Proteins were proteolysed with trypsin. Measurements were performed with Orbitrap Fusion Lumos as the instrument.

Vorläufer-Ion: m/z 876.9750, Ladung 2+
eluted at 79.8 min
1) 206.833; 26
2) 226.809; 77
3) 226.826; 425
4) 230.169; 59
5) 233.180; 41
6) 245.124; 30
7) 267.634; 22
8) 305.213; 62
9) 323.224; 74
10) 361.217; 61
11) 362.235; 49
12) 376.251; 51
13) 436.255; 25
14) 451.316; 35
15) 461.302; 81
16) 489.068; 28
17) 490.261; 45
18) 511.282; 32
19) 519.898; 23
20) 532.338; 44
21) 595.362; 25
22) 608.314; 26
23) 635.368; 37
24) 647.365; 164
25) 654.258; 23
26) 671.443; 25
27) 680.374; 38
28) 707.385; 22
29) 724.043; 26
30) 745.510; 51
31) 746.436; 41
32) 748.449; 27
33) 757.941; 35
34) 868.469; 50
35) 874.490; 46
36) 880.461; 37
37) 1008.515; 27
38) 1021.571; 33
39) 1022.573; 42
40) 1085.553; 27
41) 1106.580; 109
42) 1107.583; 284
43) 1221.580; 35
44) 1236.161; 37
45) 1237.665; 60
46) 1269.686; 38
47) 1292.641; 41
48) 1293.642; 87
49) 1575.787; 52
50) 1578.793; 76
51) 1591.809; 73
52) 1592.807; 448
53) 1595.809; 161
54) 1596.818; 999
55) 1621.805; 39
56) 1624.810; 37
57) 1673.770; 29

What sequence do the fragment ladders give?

Precursor: m/z 876.9750; charge: 2+; neutral mass: 1751.935 Da.

The y series is read from the C-terminus and starts from water plus a proton (19.018):
y(n) 361.217: +342.199 = a gap that may be R + W (this step gives no order)
y(n) 490.261: +129.044 = E
y(n) 1106.580: +616.319 = an unread stretch
y(n) 1292.641: +186.061 = a gap that may be W, or A + D, or E + G (this step gives no order)
What remains between the final y ion and the whole peptide (MH+)? 460.30 = a gap that may be R, or G + V, after taking off the terminal +304.21 (this step gives no order)

b series from the N-terminal end, starting value H+ (1.007):
b1 362.235: +361.228 = G with the terminal +304.21
b2 461.302: +99.067 = V
b3 532.338: +71.036 = A
b4 647.365: +115.027 = D
b5 746.436: +99.071 = V
b6 874.490: +128.054 = Q
b7 1021.571: +147.081 = F

Given the precursor mass, the b ion at 1021.571 and the y ion at 490.261 break bonds that are 242.12 apart: a gap that may be E + L/I, or N + Q (this step gives no order)

Together the steps give [TMTpro]-GVADVQF{242.12}E{342.199}, with each open stretch written as its mass.

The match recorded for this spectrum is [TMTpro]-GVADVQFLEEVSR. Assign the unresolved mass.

242.12 = LE (calculated 242.127)
342.199 = VSR (calculated 342.202)
Whole peptide: calculated 1751.938 Da, measured 1751.935.

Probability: 0.99
What each peak is: 647.365 is b_4, 1106.580 is y_9, 461.302 is b_2, 305.213 is cleaved tag, 361.217 is y_3, 868.469 is prec-NH3²⁺, 362.235 is b_1, 874.490 is b_6, 490.261 is y_4, 532.338 is b_3, 746.436 is b_5, 1292.641 is y_11, 1021.571 is b_7, 245.124 is y_2-NH3